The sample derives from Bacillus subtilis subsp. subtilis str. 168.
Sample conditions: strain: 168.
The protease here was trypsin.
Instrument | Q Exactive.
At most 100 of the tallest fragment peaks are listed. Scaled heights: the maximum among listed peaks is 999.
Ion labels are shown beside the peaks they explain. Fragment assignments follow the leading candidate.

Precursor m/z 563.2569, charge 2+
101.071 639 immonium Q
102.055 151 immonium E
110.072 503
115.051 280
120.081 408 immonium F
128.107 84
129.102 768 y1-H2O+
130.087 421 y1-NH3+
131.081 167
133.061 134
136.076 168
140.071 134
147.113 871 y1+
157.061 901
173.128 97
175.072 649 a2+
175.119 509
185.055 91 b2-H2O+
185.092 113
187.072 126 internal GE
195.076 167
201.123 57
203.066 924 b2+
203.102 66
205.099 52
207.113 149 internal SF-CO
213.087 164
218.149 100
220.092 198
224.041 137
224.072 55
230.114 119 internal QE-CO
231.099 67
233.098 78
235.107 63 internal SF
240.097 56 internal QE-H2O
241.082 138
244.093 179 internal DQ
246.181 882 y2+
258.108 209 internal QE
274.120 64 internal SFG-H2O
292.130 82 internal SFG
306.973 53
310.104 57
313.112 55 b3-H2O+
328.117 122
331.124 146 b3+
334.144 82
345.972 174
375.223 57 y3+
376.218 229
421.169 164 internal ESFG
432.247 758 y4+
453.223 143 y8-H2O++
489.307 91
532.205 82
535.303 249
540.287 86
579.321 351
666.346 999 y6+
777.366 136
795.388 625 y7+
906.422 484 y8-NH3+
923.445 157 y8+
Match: SDQESFGEVK
Confidence: near certain
Elemental formula: C47H72N12O20
Calculated mass: 1124.4986 Da
Error: +0.6 ppm
Bond coverage: 7 of 9
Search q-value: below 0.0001
Protein match: Uncharacterized protein YpgR (ypgR, P54169)
Residues: 96-105
Protein's organism: Bacillus subtilis
Precursor neutral mass: 1124.499 Da
Order not shown by the fragments: S1-D2, S5-F6